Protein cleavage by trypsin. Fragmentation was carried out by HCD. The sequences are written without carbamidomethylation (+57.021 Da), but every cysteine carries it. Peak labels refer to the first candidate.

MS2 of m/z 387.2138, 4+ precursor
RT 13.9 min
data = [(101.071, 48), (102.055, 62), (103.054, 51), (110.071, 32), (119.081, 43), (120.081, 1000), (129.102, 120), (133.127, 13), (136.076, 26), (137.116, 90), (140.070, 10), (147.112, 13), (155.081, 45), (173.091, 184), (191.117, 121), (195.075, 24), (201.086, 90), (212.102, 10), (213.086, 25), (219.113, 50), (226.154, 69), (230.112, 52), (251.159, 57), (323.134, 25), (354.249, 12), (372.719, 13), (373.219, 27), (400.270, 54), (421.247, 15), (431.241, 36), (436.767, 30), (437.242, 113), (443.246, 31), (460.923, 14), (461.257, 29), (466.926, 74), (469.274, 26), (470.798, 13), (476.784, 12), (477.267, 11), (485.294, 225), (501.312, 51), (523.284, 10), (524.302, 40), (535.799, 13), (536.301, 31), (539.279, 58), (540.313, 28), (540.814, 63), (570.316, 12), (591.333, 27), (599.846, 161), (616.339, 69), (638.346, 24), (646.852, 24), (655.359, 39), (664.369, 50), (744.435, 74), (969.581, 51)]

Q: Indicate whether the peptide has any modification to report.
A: No, there is none to report.

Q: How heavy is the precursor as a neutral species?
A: Neutral mass: 1544.826 Da; formula: (m/z − 1.00728) × 4.

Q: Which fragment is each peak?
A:
147.112	y1 +K
400.270	y3 +PR
501.312	y4 +T
251.159	y4(2+)
616.339	y5 +D
744.435	y6 +K
372.719	y6(2+)
436.767	y7(2+) +K
969.581	y8 +P
485.294	y8(2+)
599.846	y10(2+) +TQ
664.369	y11(2+) +E
443.246	y11(3+)
466.926	y12(3+) +A
219.113	b2 +FA
129.102	y1-H2O
476.784	y8-NH3(2+)
540.313	y9-H2O(2+)
540.814	y9-NH3(2+)
591.333	y10-NH3(2+)
655.359	y11-H2O(2+)
191.117	a2
173.091	int AE-CO
201.086	int AE
212.102	int TQ-H2O
226.154	int PK
230.112	int TQ
354.249	int PKK
469.274	int PKKD
101.071	imm. Q
102.055	imm. E
120.081	imm. F

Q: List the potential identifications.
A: FAETQPKKDTPRK (0.99)

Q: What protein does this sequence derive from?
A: Elongation factor 1-gamma (EEF1G, P26641), residues 221 to 233.